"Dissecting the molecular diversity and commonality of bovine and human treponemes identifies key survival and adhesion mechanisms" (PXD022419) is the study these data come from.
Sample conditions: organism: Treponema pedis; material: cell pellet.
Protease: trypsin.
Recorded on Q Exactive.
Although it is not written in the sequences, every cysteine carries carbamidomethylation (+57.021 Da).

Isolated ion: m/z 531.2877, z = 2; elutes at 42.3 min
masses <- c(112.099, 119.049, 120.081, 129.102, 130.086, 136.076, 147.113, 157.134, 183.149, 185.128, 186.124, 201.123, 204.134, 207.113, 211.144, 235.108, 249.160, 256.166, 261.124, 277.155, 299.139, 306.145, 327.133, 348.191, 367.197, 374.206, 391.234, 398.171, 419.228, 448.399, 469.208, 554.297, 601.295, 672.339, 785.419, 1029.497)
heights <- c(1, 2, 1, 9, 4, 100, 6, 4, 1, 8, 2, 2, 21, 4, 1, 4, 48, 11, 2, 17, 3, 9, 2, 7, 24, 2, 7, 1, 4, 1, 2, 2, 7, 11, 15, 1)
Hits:
1. IYLAAYYGK (confidence 99%)
Modifications: none; Monoisotopic mass: 1060.5593 Da; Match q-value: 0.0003; Observed mass: 1060.561 Da; Stretches of unproven order: I1-Y2, A5-Y6
Fragment assignments: [(129.102, "y1-H2O"), (130.086, "y1-NH3"), (136.076, "immonium Y"), (147.113, "y1"), (157.134, "LA-CO internal"), (185.128, "LA internal"), (186.124, "y2-H2O"), (204.134, "y2"), (207.113, "AY-CO internal"), (235.108, "AY internal"), (249.160, "a2"), (256.166, "LAA internal"), (277.155, "b2"), (299.139, "YY-CO internal"), (306.145, "AAY internal"), (327.133, "YY internal"), (348.191, "YLA internal"), (367.197, "y3"), (398.171, "AYY internal"), (419.228, "YLAA internal"), (469.208, "AAYY internal"), (601.295, "y5"), (672.339, "y6"), (785.419, "y7")]